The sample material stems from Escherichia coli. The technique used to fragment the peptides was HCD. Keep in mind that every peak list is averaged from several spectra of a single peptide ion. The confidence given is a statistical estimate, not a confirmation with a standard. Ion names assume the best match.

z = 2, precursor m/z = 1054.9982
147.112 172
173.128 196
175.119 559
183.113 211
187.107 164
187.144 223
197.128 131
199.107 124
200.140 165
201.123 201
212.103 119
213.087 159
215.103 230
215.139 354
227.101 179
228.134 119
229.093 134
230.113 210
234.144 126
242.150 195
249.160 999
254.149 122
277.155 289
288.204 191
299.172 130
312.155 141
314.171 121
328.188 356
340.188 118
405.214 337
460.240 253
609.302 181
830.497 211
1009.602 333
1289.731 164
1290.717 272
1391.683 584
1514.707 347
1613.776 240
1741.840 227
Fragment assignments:
175.12 → y1
229.09 → internal GGN
249.16 → a2
277.16 → b2
288.20 → y2
405.21 → b3
Rank 1: YIQVCTFTVGGNYGGTC(+57.02)LR (prob. 0.60)